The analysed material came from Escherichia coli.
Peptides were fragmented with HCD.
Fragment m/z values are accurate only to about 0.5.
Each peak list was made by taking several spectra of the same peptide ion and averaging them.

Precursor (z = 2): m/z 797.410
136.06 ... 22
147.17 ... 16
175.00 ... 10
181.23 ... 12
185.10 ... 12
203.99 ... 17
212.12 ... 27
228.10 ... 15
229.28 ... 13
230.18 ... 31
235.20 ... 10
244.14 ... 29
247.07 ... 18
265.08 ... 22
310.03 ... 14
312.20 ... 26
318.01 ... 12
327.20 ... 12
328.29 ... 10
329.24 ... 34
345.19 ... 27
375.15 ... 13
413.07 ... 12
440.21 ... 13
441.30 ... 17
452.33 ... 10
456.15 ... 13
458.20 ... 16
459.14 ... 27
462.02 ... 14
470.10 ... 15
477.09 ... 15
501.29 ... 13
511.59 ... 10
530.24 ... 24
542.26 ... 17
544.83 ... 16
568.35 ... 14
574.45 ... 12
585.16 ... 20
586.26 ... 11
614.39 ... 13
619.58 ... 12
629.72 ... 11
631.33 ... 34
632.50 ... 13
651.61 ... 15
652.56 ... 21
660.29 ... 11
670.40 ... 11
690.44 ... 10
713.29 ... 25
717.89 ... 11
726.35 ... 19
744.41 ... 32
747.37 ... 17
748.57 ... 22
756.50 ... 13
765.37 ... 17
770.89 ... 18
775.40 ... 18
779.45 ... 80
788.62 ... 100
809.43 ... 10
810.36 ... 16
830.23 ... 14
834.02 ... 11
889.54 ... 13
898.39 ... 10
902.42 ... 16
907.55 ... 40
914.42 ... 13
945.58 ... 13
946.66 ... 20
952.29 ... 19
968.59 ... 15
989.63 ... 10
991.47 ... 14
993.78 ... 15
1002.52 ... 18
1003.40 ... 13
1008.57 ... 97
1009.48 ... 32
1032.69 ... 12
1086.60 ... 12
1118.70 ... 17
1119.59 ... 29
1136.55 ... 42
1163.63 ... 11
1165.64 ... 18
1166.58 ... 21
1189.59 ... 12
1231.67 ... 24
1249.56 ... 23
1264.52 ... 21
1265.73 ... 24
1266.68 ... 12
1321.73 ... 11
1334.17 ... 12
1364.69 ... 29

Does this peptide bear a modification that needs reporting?
Negative.

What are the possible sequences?
QTDLQTYLTANTPK - 99%

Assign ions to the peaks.
Y immonium 136.06
y1 147.17
b2-H2O 212.12
b2 230.18
y2 244.14
y3-H2O or b3-H2O 327.20
y3 or b3 345.19
b4-H2O 440.21
b4 458.20
y4 459.14
y5 530.24
b5-H2O 568.35
b5 586.26
y6 631.33
y6 M+1 632.50
y7-H2O 726.35
y7 744.41
prec-H2O++ 788.62
y8 907.55
y9-NH3 991.47
y9 1008.57
y9 M+1 1009.48
y10-NH3 1119.59
y10 1136.55
y11-H2O or b11-H2O 1231.67
b11 1249.56
y12 1364.69

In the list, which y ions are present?
y1, y2, y4, y5, y6, y7, y8, y9, y10 and y12.